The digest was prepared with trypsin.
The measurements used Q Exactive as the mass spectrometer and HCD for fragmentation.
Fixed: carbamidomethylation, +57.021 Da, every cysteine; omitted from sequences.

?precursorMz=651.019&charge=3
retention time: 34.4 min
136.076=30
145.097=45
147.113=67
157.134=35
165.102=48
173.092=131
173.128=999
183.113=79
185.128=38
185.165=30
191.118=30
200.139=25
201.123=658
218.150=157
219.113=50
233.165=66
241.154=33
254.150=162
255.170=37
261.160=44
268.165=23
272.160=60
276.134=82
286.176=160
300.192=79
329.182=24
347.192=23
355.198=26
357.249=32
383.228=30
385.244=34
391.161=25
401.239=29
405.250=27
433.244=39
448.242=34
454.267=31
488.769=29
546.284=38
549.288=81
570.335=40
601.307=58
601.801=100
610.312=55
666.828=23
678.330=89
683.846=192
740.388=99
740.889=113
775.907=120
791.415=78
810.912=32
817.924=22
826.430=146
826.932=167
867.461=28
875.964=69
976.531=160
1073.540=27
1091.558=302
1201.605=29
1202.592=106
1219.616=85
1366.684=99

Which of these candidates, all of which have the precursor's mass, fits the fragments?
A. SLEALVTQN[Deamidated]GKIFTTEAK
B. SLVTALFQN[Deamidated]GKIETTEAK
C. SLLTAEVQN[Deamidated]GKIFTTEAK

Which one? B, SLVTALFQN[Deamidated]GKIETTEAK.

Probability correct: 99%
Fragment matches:
* 145.097 = TA-CO internal
* 147.113 = y1
* 157.134 = AL-CO internal
* 173.092 = TA internal
* 173.128 = a2
* 183.113 = b2-H2O
* 185.128 = AL internal
* 200.139 = y2-H2O
* 201.123 = b2
* 218.150 = y2
* 233.165 = LF-CO internal
* 254.150 = VTA-H2O internal
* 261.160 = LF internal
* 268.165 = TAL-H2O internal
* 272.160 = VTA internal
* 276.134 = FQ internal
* 286.176 = TAL internal
* 300.192 = b3
* 329.182 = y3-H2O
* 347.192 = y3
* 383.228 = b4-H2O
* 385.244 = LVTA internal
* 391.161 = FQN[Deamidated] internal
* 401.239 = b4
* 433.244 = TALF internal
* 448.242 = y4
* 454.267 = b5-H2O
* 488.769 = y9++
* 546.284 = y10++
* 549.288 = y5
* 601.307 = y11-H2O++
* 601.801 = y11-NH3++
* 610.312 = y11++
* 678.330 = y6
* 683.846 = y12++
* 740.388 = y13++
* 740.889 = y13++ iso1
* 775.907 = y14++
* 791.415 = y7
* 817.924 = y15-NH3++
* 826.430 = y15++
* 826.932 = y15++ iso1
* 875.964 = y16++
* 976.531 = y9
* 1073.540 = y10-H2O
* 1091.558 = y10
* 1201.605 = y11-H2O
* 1202.592 = y11-NH3
* 1219.616 = y11
* 1366.684 = y12